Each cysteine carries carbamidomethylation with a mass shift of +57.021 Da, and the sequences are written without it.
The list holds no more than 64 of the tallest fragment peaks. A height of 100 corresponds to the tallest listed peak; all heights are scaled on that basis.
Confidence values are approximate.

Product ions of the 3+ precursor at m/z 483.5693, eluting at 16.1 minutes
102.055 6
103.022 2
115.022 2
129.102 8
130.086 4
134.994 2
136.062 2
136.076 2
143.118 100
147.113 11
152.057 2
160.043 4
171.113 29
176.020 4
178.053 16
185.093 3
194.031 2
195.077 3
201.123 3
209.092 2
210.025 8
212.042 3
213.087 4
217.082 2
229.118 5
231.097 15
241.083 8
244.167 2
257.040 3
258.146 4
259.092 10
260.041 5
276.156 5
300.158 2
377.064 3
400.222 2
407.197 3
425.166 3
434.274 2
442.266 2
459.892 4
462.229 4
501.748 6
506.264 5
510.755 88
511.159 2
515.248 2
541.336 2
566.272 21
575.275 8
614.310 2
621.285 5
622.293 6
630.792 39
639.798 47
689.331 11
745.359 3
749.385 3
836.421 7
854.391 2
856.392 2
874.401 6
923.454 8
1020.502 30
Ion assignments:
m/z 102.06: imm E
m/z 129.10: y1-18
m/z 130.09: y1-17
m/z 143.12: a2
m/z 147.11: y1
m/z 171.11: b2
m/z 185.09: internal PS
m/z 201.12: internal VE-28
m/z 229.12: internal VE
m/z 231.10: internal EE-28
m/z 241.08: internal EE-18
m/z 258.15: y2-18
m/z 259.09: internal EE
m/z 276.16: y2
m/z 300.16: b3
m/z 400.22: internal PSSK
m/z 407.20: y3
m/z 459.89: y12^3+
m/z 462.23: y8^2+
m/z 501.75: y9-18^2+
m/z 506.26: y4
m/z 510.76: y9^2+
m/z 515.25: internal PSSKD
m/z 566.27: y10-18^2+
m/z 575.28: y10^2+
m/z 621.29: y5
m/z 630.79: y11-18^2+
m/z 639.80: y11^2+
m/z 689.33: y12^2+
m/z 749.39: y6
m/z 836.42: y7
m/z 923.45: y8
m/z 1020.50: y9
Possible sequences:
1. AVEEPSSKDVMEK | almost certain
Chemical formula: C60H101N15O24S | Monoisotopic mass: 1447.6865 Da | Precursor error: -0.3 ppm | Backbone bonds with an ion: 12 of 12 | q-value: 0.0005 | Protein's organism: Homo sapiens | Neutral mass: 1447.686 Da | Cleavage: one end was not made by the enzyme

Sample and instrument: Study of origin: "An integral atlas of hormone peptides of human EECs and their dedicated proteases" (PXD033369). Material from Homo sapiens was analysed. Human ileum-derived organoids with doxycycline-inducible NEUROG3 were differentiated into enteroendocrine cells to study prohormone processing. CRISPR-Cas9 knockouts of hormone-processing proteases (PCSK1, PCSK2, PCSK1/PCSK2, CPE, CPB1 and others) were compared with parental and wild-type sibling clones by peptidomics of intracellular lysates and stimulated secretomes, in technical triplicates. Experimental condition: genotype: CPE knockout. The peptides come from proteins digested with trypsin. Mass spectrometer used: Orbitrap Exploris 480.